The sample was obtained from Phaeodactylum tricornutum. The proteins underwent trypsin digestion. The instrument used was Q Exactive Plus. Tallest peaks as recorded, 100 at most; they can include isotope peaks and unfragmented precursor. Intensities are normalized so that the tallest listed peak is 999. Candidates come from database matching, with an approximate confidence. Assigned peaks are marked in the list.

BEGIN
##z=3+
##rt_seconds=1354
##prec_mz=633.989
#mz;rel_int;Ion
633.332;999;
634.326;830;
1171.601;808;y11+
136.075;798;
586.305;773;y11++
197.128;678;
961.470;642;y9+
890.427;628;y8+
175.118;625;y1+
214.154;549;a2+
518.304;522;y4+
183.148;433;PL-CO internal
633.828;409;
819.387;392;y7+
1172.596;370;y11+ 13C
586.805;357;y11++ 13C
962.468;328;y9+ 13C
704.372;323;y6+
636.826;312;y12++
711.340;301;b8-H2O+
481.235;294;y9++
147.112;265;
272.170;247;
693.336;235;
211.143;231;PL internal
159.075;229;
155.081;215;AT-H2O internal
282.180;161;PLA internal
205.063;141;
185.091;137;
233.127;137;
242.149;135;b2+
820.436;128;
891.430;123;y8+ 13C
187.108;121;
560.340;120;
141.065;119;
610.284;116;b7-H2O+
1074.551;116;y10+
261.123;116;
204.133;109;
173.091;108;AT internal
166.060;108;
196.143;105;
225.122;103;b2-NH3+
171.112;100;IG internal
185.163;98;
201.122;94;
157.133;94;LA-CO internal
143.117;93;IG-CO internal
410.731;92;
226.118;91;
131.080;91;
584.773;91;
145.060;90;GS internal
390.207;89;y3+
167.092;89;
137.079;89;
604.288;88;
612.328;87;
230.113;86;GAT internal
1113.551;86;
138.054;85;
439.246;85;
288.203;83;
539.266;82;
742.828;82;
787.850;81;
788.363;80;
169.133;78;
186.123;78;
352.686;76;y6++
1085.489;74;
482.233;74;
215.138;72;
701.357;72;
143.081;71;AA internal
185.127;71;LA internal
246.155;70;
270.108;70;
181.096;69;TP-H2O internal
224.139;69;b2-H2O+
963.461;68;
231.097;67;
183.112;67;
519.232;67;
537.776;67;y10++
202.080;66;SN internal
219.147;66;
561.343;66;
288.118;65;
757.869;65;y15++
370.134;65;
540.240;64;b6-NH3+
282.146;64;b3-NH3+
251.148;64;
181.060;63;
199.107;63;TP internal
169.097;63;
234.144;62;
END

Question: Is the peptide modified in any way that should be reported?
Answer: No, none to report.

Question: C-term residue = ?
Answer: R = arginine.

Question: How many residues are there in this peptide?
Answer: Number of residues: 19.

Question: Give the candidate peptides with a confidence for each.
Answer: QIGSNGATPLAADADKSQR - 99%

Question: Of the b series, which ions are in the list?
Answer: b2.